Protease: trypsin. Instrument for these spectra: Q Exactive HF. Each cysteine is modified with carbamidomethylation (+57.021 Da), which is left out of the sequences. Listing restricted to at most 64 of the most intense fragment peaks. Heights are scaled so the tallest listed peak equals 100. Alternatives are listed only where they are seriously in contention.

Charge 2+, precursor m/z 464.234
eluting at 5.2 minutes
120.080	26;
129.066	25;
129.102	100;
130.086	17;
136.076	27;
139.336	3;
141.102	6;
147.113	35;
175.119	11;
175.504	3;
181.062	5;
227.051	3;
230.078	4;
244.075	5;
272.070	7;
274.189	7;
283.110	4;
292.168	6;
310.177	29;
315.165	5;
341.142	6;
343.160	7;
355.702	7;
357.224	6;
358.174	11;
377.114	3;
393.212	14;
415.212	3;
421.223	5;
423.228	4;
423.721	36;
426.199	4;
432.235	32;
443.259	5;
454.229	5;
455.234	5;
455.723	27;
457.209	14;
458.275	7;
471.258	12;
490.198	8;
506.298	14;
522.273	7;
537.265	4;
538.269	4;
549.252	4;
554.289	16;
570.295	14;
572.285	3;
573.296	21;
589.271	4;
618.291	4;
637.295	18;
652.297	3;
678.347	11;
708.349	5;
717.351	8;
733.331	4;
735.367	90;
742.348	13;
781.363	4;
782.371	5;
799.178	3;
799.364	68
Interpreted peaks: 147.113 [y1], 310.177 [y2], 457.209 [y3], 570.295 [y4], 343.160 [y5(2+)], 742.348 [y6], 799.364 [y7], 358.174 [b4], 471.258 [b5], 618.291 [b6], 781.363 [b7], 129.102 [y1-H2O], 130.086 [y1-NH3], 292.168 [y2-H2O], 393.212 [y3-CH4SO], 506.298 [y4-CH4SO], 678.347 [y6-CH4SO], 735.367 [y7-CH4SO], 341.142 [b4-NH3], 454.229 [b5-NH3], 554.289 [b6-CH4SO], 717.351 [b7-CH4SO], 443.259 [a5], 432.235 [precursor-CH4SO(2+)], 455.234 [precursor-H2O(2+)], 455.723 [precursor-NH3(2+)], 230.078 [internal-GGD], 136.076 [imm(Y)]
Candidates, best first:
- KGGDIM[Oxidation]YK [very high]
Elemental formula: C40H66N10O13S; Calculated mass: 926.4532 Da; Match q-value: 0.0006; Neutral mass: 926.453 Da; Order not shown by the fragments: none